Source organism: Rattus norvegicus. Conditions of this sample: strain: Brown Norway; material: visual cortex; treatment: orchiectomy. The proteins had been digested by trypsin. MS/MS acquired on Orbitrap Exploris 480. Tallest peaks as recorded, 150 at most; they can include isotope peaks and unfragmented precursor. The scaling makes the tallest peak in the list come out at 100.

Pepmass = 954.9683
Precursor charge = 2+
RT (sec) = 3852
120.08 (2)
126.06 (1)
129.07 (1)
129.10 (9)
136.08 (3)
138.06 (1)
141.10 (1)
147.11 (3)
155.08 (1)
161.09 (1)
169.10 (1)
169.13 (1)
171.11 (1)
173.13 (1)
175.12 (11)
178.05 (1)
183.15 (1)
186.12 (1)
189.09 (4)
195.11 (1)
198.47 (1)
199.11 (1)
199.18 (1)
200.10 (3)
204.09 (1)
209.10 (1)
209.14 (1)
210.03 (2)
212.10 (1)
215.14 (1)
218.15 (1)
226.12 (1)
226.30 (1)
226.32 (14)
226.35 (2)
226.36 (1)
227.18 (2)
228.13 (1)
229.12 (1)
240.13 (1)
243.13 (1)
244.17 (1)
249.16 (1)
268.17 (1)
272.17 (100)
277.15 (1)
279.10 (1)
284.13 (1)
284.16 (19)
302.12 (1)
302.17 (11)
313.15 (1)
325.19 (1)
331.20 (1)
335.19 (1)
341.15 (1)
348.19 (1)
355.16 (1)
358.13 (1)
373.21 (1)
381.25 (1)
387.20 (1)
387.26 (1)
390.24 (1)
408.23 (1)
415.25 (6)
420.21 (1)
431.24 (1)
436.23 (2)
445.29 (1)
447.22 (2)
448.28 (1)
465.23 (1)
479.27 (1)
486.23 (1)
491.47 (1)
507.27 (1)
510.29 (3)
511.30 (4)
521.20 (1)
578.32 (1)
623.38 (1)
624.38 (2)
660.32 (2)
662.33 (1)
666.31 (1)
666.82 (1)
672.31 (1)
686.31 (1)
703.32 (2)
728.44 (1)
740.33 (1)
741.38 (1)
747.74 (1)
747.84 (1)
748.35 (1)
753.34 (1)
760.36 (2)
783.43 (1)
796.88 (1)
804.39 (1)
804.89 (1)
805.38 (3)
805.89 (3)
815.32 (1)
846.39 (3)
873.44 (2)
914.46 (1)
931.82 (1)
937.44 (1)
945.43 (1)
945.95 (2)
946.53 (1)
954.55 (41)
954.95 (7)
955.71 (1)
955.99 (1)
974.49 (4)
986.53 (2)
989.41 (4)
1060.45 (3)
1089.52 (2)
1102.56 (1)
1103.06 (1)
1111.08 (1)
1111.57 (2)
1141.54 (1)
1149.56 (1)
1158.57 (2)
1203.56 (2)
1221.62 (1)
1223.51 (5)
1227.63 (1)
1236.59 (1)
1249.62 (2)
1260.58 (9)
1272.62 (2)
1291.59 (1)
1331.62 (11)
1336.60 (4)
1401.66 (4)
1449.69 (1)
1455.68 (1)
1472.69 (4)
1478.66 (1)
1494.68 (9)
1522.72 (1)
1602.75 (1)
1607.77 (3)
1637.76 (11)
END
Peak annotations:
* 272.17 = y2
* 284.16 = b3-H2O
* 1331.62 = y11
* 175.12 = y1
* 302.17 = b3
* 1637.76 = b14
* 1494.68 = y12
* 1260.58 = y10
* 415.25 = b4
* 189.09 = b2
* 974.49 = y7
* 136.08 = imm. Y
* 1607.77 = y13
* 846.39 = y6
* 1249.62 = b11
* 227.18 = int. IL
* 660.32 = y5
* 1089.52 = y8
* 1203.56 = y9
* 945.95 = precursor-H2O(2+)
* 277.15 = int. LY
* 747.84 = y12(2+)
* 578.32 = b5
* 804.89 = y13(2+) iso1
* 387.26 = a4
* 161.09 = a2
* 215.14 = int. TI
* 249.16 = int. LY-CO
* 358.13 = int. AGND
* 1221.62 = a11
* 748.35 = y12(2+) iso1
* 387.20 = y3
* 348.19 = int. LYA
* 804.39 = y13(2+)
* 199.18 = int. IL-CO
* 666.82 = y11(2+) iso1
* 129.07 = int. AG
* 666.31 = y11(2+)
* 390.24 = int. ILY
* 229.12 = int. LD
Call: STILYAGNDKWC[Carbamidomethyl]LDPR (0.99)
Modifications: carbamidomethylation on C12
Formula: C84H129N23O26S
Backbone bonds with an ion: 13 of 15
Organism: Rattus norvegicus